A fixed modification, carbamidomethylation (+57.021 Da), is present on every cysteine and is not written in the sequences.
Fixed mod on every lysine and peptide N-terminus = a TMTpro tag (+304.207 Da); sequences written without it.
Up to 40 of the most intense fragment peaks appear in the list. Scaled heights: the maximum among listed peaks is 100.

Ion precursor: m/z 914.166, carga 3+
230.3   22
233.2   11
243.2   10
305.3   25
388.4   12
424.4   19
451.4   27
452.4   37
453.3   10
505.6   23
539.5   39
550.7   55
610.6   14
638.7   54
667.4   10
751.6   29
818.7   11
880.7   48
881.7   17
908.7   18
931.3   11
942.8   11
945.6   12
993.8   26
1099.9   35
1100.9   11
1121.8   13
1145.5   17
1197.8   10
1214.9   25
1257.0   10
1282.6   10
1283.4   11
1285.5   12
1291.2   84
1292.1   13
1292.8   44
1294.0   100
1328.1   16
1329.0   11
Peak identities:
451.4: y1
1099.9: y6
550.7: y6++
1214.9: y7
931.3: y12++
452.4: b1
539.5: b2
638.7: b3
751.6: b4
880.7: b5
993.8: b6
1121.8: b7
818.7: y4-NH3
1197.8: y7-NH3
424.4: a1
610.6: a3
1145.5: y16++ or b16++
453.3: b1 13C
881.7: b5 13C
1100.9: y6 13C
Sequence: FSVLELQEYLDTYNNRK 99%
Elemental formula: C112[13C]14H196N26[15N]4O37
Theoretical neutral mass: 2739.4729 Da
Matched intensity: 52%
Backbone bonds with an ion: 10 of 16
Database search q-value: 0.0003
Protein: Protein furry homolog (Fry, E9Q8I9)
Protein positions: 2781-2797
Protein's organism: Mus musculus
Precursor neutral mass: 2739.476 Da
Residues the ladder does not order: E8-L10, T12-R16

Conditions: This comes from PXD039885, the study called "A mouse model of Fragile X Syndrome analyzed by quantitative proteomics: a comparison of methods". Sampled organism(s): Mus musculus. Sample details: material: cerebellum; tmt mix: wild type and Fmr1 knockout. Proteins were proteolysed with trypsin. Instrument: Orbitrap Eclipse, HCD. Low-resolution MS/MS; allow 0.5 m/z on fragment masses.